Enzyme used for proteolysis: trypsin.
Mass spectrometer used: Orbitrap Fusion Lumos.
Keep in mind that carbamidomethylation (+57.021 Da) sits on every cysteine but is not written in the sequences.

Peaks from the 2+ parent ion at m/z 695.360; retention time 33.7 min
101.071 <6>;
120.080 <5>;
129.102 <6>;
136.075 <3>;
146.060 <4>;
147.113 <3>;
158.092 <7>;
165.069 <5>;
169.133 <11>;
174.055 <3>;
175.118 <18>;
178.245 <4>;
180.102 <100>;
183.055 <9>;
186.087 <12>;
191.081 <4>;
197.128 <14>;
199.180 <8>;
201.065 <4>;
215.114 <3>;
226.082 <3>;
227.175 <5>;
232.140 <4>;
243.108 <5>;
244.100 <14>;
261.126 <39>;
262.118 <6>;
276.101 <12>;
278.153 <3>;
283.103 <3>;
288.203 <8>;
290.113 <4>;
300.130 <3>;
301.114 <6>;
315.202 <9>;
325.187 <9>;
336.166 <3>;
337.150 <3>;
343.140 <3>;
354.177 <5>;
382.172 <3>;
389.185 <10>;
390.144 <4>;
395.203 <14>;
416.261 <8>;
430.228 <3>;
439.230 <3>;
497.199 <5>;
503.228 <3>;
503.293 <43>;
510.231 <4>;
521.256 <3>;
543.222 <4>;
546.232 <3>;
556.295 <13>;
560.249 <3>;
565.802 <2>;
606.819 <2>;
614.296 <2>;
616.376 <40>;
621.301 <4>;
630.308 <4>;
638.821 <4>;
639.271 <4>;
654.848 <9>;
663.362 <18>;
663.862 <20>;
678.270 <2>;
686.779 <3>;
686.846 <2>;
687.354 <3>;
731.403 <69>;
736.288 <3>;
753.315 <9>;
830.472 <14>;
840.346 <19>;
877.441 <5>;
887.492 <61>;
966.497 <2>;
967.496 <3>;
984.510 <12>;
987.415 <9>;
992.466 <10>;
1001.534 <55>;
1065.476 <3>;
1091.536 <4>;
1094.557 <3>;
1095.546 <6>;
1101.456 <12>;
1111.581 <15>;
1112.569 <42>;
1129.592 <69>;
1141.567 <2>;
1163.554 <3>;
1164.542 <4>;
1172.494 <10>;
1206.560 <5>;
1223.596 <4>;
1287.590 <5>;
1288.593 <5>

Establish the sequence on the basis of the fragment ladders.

Neutral mass 1388.705 Da (precursor m/z 695.360, 2+).

In the y series, reading runs from the C-terminus and begins at water plus a proton (19.018):
y1 175.118: +156.100 = R
y2 288.203: +113.085 = L/I
y3 416.261: +128.058 = Q
y4 503.293: +87.032 = S
y5 616.376: +113.083 = L/I
y6 731.403: +115.027 = D
y7 830.472: +99.069 = V
y8 887.492: +57.020 = G
y9 1001.534: +114.042 = N
y10 1129.592: +128.058 = Q
Subtract the last y ion from the whole peptide (MH+): 260.12 = a gap that fits L/I + M(+15.99), or P + Y (order open)

The b ions, taken from the N-terminus, build up from a proton (1.007):
b2 261.126: +260.119 = a gap that fits L/I + M(+15.99), or P + Y (order open)
b3 389.185: +128.059 = Q
b4 503.228: +114.043 = N
b5 560.249: +57.021 = G

Sequence with mass gaps: [gap 260.119]QNGVDLSQLR. L = Leu or Ile.

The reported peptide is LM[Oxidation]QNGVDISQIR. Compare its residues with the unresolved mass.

260.119 = LM[Oxidation] (calculated 260.119)
The whole peptide comes to 1388.708 Da, against 1388.705 measured.

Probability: 99%
Labelled peaks: imm. Q 101.071, y1-NH3+ 158.092, y1+ 175.118, b2-CH4SO+ 197.128, int(QN-CO) 215.114, int(QN) 243.108, b2+ 261.126, int(M[Oxidation]Q) 276.101, y2+ 288.203, int(QNG) 300.130, b3-CH4SO+ 325.187, b3+ 389.185, int(M[Oxidation]QN) 390.144, y3+ 416.261, b4-CH4SO+ 439.230, b4+ 503.228, y4+ 503.293, b5-NH3+ 543.222, y10-H2O++ 556.295, b5+ 560.249, y11-CH4SO++ 606.819, y5+ 616.376, y11-NH3++ 630.308, y11++ 638.821, p-CH4SO++ 663.362, p-CH4SO++ M+1 663.862, p-NH3++ 686.846, y6+ 731.403, y7+ 830.472, y8+ 887.492, y9-NH3+ 984.510, y9+ 1001.534, y10-H2O+ 1111.581, y10-NH3+ 1112.569, y10+ 1129.592
Probably mixed in: NADVDGNYLDPAK (2+, m/z 696.32): y1+ 147.113, b2+ 186.087, b3+ 301.114, y3+ 315.202, y4+ 430.228, y8+ 877.441, y9+ 992.466, y10+ 1091.536, y11+ 1206.560